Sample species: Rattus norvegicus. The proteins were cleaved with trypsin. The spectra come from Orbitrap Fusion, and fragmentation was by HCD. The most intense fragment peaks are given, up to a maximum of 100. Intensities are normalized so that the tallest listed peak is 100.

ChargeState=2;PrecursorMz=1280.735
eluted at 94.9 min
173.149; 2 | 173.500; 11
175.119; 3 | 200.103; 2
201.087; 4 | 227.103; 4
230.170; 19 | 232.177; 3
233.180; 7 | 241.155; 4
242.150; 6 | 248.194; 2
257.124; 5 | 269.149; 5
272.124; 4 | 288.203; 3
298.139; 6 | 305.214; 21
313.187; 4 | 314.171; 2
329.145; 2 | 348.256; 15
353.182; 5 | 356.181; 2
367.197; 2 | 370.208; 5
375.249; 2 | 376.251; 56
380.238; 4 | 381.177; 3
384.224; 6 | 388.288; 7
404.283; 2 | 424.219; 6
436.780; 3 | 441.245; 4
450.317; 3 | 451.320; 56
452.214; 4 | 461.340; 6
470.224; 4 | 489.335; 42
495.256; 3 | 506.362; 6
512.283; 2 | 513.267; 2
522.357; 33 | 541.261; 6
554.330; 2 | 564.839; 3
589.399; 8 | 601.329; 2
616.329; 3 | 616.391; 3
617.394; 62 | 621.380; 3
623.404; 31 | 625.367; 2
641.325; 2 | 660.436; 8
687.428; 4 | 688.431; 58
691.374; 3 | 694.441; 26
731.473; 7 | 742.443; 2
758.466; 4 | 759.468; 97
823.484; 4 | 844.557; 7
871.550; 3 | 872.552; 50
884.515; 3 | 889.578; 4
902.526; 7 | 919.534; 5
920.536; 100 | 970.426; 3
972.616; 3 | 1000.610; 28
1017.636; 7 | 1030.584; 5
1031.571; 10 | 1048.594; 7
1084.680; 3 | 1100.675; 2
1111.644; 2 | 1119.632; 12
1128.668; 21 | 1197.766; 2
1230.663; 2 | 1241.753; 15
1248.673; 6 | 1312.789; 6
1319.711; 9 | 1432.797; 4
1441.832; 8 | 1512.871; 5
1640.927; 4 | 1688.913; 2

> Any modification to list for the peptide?
Yes - a TMTpro tag on the N-terminus and a TMTpro tag on K19.

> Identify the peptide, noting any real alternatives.
[TMTpro]-ALQAAIQQLAEAQPEATAK[TMTpro]
Confidence: 99%
Competing matches: nothing close

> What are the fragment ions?
y1: 451.320
y2: 522.357
y3: 623.404
y4: 694.441
y5: 823.484
y6: 920.536
y7: 1048.594
y8: 1119.632
y9: 1248.673
y10: 1319.711
y11: 1432.797
y13: 1688.913
b1: 376.251
b2: 489.335
b3: 617.394
b4: 688.431
b5: 759.468
b6: 872.552
b7: 1000.610
b8: 1128.668
b9: 1241.753
b10: 1312.789
b11: 1441.832
b12: 1512.871
b13: 1640.927
y6-H2O: 902.526
y7-H2O: 1030.584
y7-NH3: 1031.571
y9-H2O: 1230.663
y9-NH3++: 616.329
b5-NH3: 742.443
b8-NH3: 1111.644
a1: 348.256
a2: 461.340
a3: 589.399
a4: 660.436
a5: 731.473
a6: 844.557
a7: 972.616
a8: 1100.675
internal QA: 200.103
internal AE: 201.087
internal PE: 227.103
internal LQ: 242.150
internal QQ: 257.124
internal AEA: 272.124
internal PEA: 298.139
internal LQA: 313.187
internal LAE: 314.171
internal EAQ: 329.145
internal IQQ: 370.208
internal LQAA: 384.224
internal AIQQ: 441.245
internal PEATA: 470.224
whole tag: 305.214

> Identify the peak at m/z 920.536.
At m/z 920.536: y6, corresponding to the last 6 residues (PEATAK), charge 1+.

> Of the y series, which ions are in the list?
y1, y2, y3, y4, y5, y6, y7, y8, y9, y10, y11 and y13.

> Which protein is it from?
Stalled ribosome sensor GCN1 (Gcn1, F1LRI5), residues 69 to 87.

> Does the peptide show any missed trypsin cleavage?
No missed cleavages.